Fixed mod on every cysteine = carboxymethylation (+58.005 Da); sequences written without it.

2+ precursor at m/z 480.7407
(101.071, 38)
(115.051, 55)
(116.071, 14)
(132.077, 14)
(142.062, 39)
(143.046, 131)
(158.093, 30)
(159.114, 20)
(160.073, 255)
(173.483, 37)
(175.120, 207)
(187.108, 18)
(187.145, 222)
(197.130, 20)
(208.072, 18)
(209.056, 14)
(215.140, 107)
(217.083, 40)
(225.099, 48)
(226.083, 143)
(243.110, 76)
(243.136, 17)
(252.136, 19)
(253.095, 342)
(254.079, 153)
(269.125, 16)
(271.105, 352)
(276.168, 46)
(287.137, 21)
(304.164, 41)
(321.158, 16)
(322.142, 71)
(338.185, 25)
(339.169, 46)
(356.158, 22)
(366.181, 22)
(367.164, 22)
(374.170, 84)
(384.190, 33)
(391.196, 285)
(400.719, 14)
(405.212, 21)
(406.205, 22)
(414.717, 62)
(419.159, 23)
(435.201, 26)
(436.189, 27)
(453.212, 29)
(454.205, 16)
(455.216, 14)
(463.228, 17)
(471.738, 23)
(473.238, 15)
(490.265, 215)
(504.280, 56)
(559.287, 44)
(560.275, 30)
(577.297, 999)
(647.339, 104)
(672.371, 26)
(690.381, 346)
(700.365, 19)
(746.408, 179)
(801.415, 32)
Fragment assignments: 175.120 is y1, 304.164 is y2, 391.196 is y3, 490.265 is y4, 577.297 is y5, 690.381 is y6, 143.046 is b1, 271.105 is b2, 384.190 is b3, 158.093 is y1-NH3, 287.137 is y2-NH3, 374.170 is y3-NH3, 473.238 is y4-NH3, 559.287 is y5-H2O, 560.275 is y5-NH3, 672.371 is y6-H2O, 801.415 is y7-NH3, 400.719 is y7-H2O²⁺, 253.095 is b2-H2O, 254.079 is b2-NH3, 366.181 is b3-H2O, 367.164 is b3-NH3, 453.212 is b4-H2O, 115.051 is a1, 243.110 is a2, 471.738 is precursor-H2O²⁺, 159.114 is internal SV-CO, 187.108 is internal SV, 217.083 is internal SE, 101.071 is imm. Q
Peptide candidates:
1. [Formyl]-NQLSVSER - 0.80

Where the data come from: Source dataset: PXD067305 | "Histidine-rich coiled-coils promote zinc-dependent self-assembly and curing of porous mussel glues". Source organism: Mytilus edulis. Proteins were cut into peptides with trypsin. The spectra were recorded on Orbitrap Fusion.